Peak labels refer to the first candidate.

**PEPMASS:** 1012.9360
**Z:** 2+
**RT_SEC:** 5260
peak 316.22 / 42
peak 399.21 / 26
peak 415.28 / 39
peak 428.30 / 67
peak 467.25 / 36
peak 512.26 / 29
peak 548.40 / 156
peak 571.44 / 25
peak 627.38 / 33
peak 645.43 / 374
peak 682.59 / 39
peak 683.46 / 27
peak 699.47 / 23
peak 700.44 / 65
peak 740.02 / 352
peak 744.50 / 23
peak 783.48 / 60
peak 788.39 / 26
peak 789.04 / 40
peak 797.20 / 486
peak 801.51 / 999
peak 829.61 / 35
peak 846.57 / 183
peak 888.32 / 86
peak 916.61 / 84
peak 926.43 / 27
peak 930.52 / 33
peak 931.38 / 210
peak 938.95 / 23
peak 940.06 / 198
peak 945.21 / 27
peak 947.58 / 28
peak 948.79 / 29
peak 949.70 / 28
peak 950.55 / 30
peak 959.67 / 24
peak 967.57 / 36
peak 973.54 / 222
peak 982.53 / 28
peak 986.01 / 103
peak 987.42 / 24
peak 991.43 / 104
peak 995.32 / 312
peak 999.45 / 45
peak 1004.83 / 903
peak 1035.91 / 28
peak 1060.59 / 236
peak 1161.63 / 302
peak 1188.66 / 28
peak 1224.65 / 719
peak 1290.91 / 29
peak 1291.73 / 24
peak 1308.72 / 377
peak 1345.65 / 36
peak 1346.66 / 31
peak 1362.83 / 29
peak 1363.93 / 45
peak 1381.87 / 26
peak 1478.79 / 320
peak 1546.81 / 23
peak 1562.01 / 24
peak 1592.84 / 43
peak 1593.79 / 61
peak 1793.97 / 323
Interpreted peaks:
ion	m/z
y4	428.30
y6	645.43
y7	744.50
y8	801.51
y9	916.61
y10	973.54
y11	1060.59
y12	1161.63
y13	1308.72
y15	1478.79
y15(2+)	740.02
y16	1592.84
y16(2+)	797.20
b12	1224.65
b19(2+)	940.06
y5-NH3	571.44
y6-H2O	627.38
y8-H2O	783.48
y18-H2O(2+)	888.32
b3-H2O	316.22
b4-H2O	415.28
b7-H2O	699.47
b7-NH3	700.44
b8-H2O	846.57
b14-H2O	1362.83
Sequences that fit:
- MTTVNGLFTSGDGVGC(cam)SGHK, 99%
Modifications: carbamidomethylation on C16; Error: -25.5 ppm; Protein match: AprA (aprA, A6YCU1); Position in protein: 444-463; Protein's organism: Desulfonema limicola; Observed mass: 2023.857 Da

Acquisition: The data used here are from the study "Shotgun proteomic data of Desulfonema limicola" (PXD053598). Sample organism: Desulfonema limicola str. Jadebusen. Sample details: strain: Jadebusen; material: cells; extract: whole-cell urea/thiourea lysate, tryptic in-solution digest (shotgun). For digestion, trypsin was used. Recorded on Bruker Daltonics amaZon series. Fragments were measured at unit resolution, so match them within 0.5 m/z.